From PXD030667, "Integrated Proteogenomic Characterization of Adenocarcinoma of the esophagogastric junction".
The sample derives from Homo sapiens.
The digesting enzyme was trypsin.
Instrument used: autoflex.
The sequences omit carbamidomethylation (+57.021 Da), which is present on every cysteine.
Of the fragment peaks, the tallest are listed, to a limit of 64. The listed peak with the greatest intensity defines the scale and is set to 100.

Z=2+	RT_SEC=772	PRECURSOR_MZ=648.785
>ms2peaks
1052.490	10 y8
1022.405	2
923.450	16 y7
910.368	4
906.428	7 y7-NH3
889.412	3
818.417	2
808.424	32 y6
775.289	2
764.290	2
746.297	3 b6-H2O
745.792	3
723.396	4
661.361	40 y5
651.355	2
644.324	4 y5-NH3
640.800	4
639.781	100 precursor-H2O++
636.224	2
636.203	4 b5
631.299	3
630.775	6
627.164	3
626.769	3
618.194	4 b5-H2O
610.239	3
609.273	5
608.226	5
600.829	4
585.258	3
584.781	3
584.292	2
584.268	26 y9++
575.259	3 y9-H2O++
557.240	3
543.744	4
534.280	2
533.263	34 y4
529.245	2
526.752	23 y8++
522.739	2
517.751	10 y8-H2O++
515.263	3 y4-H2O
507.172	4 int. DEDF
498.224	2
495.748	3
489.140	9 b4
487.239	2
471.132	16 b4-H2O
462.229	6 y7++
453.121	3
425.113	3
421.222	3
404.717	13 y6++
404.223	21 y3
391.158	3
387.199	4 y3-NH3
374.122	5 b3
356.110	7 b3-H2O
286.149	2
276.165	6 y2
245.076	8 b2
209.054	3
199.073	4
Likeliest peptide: EDEDFKEQTR [99%]
PTMs: none; Theoretical neutral mass: 1295.5630 Da; Cleavages seen: 8 of 9; Protein match: Septin-2 (SEPTIN2, Q15019); Protein positions: 220-229; Species: Homo sapiens; Stretches of unproven order: T9-R10